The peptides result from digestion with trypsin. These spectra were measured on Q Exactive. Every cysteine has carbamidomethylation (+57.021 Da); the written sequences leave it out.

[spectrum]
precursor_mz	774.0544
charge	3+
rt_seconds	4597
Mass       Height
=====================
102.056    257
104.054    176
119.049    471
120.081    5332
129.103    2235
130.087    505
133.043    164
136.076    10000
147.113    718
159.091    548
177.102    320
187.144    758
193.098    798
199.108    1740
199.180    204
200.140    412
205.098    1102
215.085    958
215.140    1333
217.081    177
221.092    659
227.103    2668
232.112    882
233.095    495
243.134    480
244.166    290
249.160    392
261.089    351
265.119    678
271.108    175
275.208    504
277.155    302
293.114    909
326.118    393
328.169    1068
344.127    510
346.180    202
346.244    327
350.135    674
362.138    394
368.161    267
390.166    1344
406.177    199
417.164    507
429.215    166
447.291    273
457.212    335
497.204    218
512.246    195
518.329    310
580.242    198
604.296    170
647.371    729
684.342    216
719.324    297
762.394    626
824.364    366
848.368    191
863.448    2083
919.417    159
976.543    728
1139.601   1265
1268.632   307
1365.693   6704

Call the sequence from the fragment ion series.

From precursor m/z 774.0544 and charge 3+, the neutral mass comes to 2319.141 Da.

y-ion series, C-terminus onward, starting at 19.018 (water plus a proton):
y1 147.113: +128.095 = K
y2 275.208: +128.095 = K
y3 346.244: +71.036 = A
y4 447.291: +101.047 = T
y5 518.329: +71.038 = A
y6 647.371: +129.042 = E
y7 762.394: +115.023 = D
y8 863.448: +101.054 = T
y9 976.543: +113.095 = L/I
y10 1139.601: +163.058 = Y
y11 1268.632: +129.031 = E
y12 1365.693: +97.061 = P
Last y -> MH+ (whole peptide): 954.46 = a stretch that the mass alone does not identify

Start at 1.007 (a proton) and follow the b series from the N-terminus:
b2 205.098: +204.091 = a gap that could be F + G
b3 368.161: +163.063 = Y
b4 497.204: +129.043 = E

Given the precursor mass, the b ion at 497.204 and the y ion at 1365.693 break bonds that are 458.26 apart: a stretch that the mass alone does not identify

Putting the steps together: {204.091}YE{458.26}PEYLTDEATAKK. This is not a full sequence. Leu and Ile weigh the same, so both are written L.

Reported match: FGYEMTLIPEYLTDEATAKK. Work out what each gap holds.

FG weighs 204.090, for the gap of 204.091.
MTLI weighs 458.256, for the gap of 458.26.
Peptide mass: 2319.134 Da (calculated).

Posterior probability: 99%
Ions assigned: 102.056: Imm-E, 104.054: Imm-M, 120.081: Imm-F, 129.103: y1-18, 130.087: y1-17, 136.076: Imm-Y, 147.113: y1, 177.102: a2, 187.144: int(TL-28), 193.098: int(GY-28), 199.108: int(PE-28), 200.140: int(AK), 205.098: b2, 215.085: int(MT-18), 215.140: int(TL), 217.081: int(TD), 221.092: int(GY), 227.103: int(PE), 233.095: int(MT), 249.160: int(YL-28), 261.089: int(EM), 265.119: int(YE-28), 275.208: y2, 277.155: int(YL), 293.114: int(YE), 328.169: int(MTL-18), 344.127: int(EMT-18), 346.180: int(MTL), 346.244: y3, 350.135: int(GYE), 362.138: int(EMT), 368.161: b3, 390.166: int(PEY), 417.164: int(TDEA), 447.291: y4, 497.204: b4, 518.329: y5, 604.296: int(PEYLT), 647.371: y6, 719.324: int(PEYLTD), 762.394: y7, 824.364: b7-18, 863.448: y8, 976.543: y9, 1139.601: y10, 1268.632: y11, 1365.693: y12